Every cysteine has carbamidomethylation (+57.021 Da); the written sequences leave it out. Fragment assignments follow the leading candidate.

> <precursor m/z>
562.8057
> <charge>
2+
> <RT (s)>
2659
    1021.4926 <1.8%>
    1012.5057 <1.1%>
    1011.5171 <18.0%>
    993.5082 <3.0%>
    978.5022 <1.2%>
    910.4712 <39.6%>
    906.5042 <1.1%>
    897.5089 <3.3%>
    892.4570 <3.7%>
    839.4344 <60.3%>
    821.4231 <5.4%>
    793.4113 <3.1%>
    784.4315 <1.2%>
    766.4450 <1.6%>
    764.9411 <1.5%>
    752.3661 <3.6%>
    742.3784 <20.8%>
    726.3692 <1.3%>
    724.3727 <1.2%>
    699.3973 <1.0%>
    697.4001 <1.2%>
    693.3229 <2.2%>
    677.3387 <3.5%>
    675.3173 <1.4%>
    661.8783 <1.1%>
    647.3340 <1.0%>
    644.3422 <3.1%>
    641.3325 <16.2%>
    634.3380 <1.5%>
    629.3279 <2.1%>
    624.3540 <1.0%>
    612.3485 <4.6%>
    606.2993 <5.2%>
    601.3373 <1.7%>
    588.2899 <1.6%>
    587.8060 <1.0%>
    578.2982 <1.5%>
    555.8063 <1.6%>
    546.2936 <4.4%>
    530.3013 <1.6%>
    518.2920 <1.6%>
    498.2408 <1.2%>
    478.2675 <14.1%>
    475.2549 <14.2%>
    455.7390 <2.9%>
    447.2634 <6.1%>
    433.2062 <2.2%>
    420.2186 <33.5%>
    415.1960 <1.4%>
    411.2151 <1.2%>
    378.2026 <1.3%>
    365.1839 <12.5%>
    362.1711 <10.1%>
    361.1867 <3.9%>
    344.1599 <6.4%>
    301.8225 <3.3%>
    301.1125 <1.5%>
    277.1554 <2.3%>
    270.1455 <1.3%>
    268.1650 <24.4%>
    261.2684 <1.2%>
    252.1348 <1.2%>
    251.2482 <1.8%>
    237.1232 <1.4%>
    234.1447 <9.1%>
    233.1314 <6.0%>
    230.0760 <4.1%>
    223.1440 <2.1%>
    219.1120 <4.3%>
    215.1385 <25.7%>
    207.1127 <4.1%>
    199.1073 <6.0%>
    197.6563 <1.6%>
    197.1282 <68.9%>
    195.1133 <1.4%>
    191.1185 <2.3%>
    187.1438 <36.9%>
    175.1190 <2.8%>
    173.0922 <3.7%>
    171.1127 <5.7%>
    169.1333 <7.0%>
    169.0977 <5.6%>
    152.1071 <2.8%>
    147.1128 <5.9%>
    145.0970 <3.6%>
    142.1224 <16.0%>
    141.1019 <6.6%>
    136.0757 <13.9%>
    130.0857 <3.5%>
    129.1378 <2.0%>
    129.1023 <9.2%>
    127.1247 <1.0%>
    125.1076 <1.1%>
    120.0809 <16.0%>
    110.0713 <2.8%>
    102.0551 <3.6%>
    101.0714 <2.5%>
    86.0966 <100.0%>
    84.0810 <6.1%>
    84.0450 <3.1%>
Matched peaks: 147.1128 (y1), 234.1447 (y2), 365.1839 (y3), 478.2675 (y4), 641.3325 (y5), 742.3784 (y6), 839.4344 (y7), 420.2186 (y7 2+), 910.4712 (y8), 455.7390 (y8 2+), 1011.5171 (y9), 215.1385 (b2), 647.3340 (b6), 978.5022 (b9), 129.1023 (y1-H2O), 130.0857 (y1-NH3), 724.3727 (y6-H2O), 821.4231 (y7-H2O), 411.2151 (y7-H2O 2+), 892.4570 (y8-H2O), 993.5082 (y9-H2O), 197.1282 (b2-H2O), 268.1650 (b3-H2O), 629.3279 (b6-H2O), 187.1438 (a2), 141.1019 (int. AP-CO), 145.0970 (int. TA-CO), 169.0977 (int. AP), 171.1127 (int. PT-CO), 173.0922 (int. TA), 199.1073 (int. PT), 252.1348 (int. TAP-H2O), 270.1455 (int. TAP), 277.1554 (int. YL), 344.1599 (int. PTY-H2O), 362.1711 (int. PTY), 378.2026 (int. TYL), 433.2062 (int. APTY), 475.2549 (int. PTYL), 606.2993 (int. PTYLM), 693.3229 (int. PTYLMS), 84.0810 (K-NH3 immonium), 86.0966 (L/I immonium), 136.0757 (Y immonium)
Likeliest peptide: ITAPTYLMSK [99%]
Formula: C51H85N11O15S
Calculated monoisotopic mass: 1123.5947 Da
Intensity explained: 79%
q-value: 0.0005
Source protein: Enoyl reductase (ER) domain-containing protein (SMACR_00250, A0A8S9A423)
Location: 124-133
Termini: one end was not made by the enzyme
Residues whose order the peaks leave open: none

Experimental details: The sample was taken from Sordaria macrospora. Recorded for this sample: strain: R19027 (wild type); genotype: wild type; genome: PRJNA391581; material: mycelium; time: 7 days; medium: BMM liquid medium; method: trypsin digestion, pH 8. Proteins were cut into peptides with trypsin.